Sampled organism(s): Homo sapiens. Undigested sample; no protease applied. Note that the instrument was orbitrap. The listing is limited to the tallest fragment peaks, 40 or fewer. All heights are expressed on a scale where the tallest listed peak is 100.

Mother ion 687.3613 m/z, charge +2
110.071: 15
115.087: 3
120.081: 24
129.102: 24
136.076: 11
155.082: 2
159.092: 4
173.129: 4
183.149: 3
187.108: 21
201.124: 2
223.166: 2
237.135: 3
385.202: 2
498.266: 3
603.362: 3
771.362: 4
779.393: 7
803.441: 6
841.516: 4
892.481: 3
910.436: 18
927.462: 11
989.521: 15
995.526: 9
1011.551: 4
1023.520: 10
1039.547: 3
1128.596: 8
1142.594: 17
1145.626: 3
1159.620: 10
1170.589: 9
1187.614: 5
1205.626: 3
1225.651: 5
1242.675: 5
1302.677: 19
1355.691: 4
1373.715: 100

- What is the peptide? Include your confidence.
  {"MPRWAERLFPA": 0.99}

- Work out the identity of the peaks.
  120.081 is imm(F), 159.092 is imm(W), 187.108 is y2+, 385.202 is b3+, 603.362 is y5+, 771.362 is b6+, 803.441 is y7+, 910.436 is b7-NH3+, 927.462 is b7+, 989.521 is y8+, 1023.520 is b8-NH3+, 1128.596 is y9-NH3+, 1145.626 is y9+, 1159.620 is a9+, 1170.589 is b9-NH3+, 1187.614 is b9+, 1225.651 is y10-NH3+, 1242.675 is y10+, 1373.715 is precursor+

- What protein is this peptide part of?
  PRELI domain-containing protein 1, mitochondrial (PRELID1, Q9Y255), residues 62 to 72.

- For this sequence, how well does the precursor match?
  Theoretical m/z = 687.3610, thus error = +0.5 ppm.

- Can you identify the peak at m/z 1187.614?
  m/z 1187.614: b9+, the first 9 residues (MPRWAERLF), charge 1+.

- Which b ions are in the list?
  b3, b6, b7 and b9.